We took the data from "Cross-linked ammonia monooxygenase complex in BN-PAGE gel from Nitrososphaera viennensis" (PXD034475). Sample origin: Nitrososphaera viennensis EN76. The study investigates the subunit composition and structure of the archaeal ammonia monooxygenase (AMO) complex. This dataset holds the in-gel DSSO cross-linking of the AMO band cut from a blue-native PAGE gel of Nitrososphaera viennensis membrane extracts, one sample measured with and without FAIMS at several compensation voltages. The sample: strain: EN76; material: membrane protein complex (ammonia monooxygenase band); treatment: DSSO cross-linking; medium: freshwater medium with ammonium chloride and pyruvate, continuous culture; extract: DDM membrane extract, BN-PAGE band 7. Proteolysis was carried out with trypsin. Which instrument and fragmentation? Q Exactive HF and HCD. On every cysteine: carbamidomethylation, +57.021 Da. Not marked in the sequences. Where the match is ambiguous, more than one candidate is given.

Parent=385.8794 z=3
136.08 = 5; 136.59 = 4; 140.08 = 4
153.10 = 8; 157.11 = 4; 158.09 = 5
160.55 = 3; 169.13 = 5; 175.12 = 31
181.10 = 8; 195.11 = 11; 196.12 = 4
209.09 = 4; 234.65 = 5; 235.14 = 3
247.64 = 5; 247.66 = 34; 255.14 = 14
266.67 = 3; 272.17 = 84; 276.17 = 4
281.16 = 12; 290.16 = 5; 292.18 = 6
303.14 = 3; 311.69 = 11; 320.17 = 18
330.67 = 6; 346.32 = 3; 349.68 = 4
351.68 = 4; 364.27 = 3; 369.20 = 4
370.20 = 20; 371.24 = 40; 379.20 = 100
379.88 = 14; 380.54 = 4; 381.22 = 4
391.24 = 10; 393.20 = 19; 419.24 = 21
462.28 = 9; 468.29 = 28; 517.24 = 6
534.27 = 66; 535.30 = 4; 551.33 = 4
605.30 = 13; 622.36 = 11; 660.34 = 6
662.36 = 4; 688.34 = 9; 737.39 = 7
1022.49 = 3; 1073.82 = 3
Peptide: RYVDAT(-18.01)PVPR
Assignment confidence: 0.90
Other candidates: none
Modified residues: dehydration on T6; Calculated monoisotopic mass: 1154.6196 Da; Precursor error: -2.8 ppm; Matched intensity: 64%; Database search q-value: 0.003; Protein match: Putative anaerobic ribonucleoside-triphosphate reductase (NVIE_020280, A0A060HM85); Protein's organism: Nitrososphaera viennensis; Precursor neutral mass: 1154.616 Da; Stretches of unproven order: R1-Y2
Peak assignments: y1 = 175.12 | y2 = 272.17 | y2^2+ = 136.59 | y3 = 371.24 | y4 = 468.29 | y4^2+ = 234.65 | y5 = 551.33 | y5^2+ = 276.17 | y6 = 622.36 | y6^2+ = 311.69 | y7 = 737.39 | y7^2+ = 369.20 | b2 = 320.17 | b3 = 419.24 | b4 = 534.27 | b5 = 605.30 | b6 = 688.34 | b7^2+ = 393.20 | y1-H2O = 157.11 | y1-NH3 = 158.09 | y2-NH3 = 255.14 | b2-NH3 = 303.14 | b4-NH3 = 517.24 | a2 = 292.18 | a3 = 391.24 | a6 = 660.34 | precursor-H2O^3+ = 379.88 | T(-18.01)P-CO internal = 153.10 | T(-18.01)P internal = 181.10 | imm. Y = 136.08